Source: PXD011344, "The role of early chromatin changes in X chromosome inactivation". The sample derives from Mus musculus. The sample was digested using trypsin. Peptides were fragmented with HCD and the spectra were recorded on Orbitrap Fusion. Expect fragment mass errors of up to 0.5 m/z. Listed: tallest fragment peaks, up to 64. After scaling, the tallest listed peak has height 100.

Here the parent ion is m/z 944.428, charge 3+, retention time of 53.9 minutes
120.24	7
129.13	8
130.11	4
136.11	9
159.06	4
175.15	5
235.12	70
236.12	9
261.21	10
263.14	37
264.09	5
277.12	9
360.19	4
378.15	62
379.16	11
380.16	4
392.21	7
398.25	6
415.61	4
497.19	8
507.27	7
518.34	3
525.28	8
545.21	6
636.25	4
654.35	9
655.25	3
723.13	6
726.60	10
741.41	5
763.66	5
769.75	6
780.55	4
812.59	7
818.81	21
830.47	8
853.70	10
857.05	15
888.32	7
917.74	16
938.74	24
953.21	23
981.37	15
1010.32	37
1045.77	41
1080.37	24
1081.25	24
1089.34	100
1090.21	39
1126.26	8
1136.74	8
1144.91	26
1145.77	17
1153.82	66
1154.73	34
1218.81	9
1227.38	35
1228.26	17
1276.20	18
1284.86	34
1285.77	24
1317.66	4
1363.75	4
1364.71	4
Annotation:
  1089.34 y18(2+)
  235.12 a2
  1153.82 y19(2+)
  378.15 b3
  1045.77 y17(2+)
  1010.32 y16(2+)
  263.14 b2
  1227.38 y20(2+)
  1284.86 y21(2+)
  938.74 p-H2O(3+)
  818.81 y20(3+)
  1276.20 y21-H2O(2+)
  917.74 y14(2+)
  379.16 b3 iso1
  261.21 y2
  853.70 y13(2+)
  1218.81 y20-H2O(2+)
  654.35 b5
  497.19 a4
  830.47 y6
  525.28 b4
  129.13 y1-H2O
  120.24 F immonium
  507.27 b4-H2O
  769.75 y19(3+)
  398.25 y3
  545.21 y4
  741.41 b6
  360.19 b3-H2O
  780.55 y12(2+)
  655.25 b5 iso1
First choice: DFDFESANAQFN[Deamidated]KEEIDREFHNK
Match probability: 0.30
Alternatives: DFDFESANAQFNKEEIDREFHNK picked at isotope +1 [0.25]; DFDFESAN[Deamidated]AQFNKEEIDREFHNK [0.20]; DFDFESANAQ[Deamidated]FNKEEIDREFHNK [0.15]
Source protein: Protein LSM14 homolog A (Lsm14a, Q8K2F8) | Position in protein: 294-316 | Observed mass: 2830.262 Da